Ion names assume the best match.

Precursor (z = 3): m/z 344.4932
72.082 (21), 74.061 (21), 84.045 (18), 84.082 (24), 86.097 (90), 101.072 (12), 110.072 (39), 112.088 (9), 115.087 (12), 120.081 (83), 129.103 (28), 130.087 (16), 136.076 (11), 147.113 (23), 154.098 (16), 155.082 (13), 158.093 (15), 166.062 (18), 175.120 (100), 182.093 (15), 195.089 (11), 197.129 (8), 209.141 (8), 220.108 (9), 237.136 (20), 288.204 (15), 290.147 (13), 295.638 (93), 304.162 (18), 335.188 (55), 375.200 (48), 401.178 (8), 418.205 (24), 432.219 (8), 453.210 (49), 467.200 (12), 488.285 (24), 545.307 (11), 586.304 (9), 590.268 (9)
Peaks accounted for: 175.120 = y1, 290.147 = y2, 418.205 = y3, 195.089 = b2, 467.200 = b5, 158.093 = y1-NH3, 401.178 = y3-NH3, 84.045 = immonium Q-NH3, 101.072 = immonium Q, 110.072 = immonium H, 112.088 = immonium R-NH3, 120.081 = immonium F
Likeliest peptide: GHSNAFQDR (high)
PTMs: none
Monoisotopic mass: 1030.4581 Da
Precursor mass error: -0.3 ppm
Matched intensity: 33%
Bonds covered: 5 of 8
Species: Homo sapiens
Residues whose order the peaks leave open: G1-H2, S3-A5

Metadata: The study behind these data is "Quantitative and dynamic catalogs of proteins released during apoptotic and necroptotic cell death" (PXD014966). organism=Homo sapiens. The sample: time: 1 h; method: label-free. Digestion of the proteins employed trypsin. MS/MS fragmentation: HCD.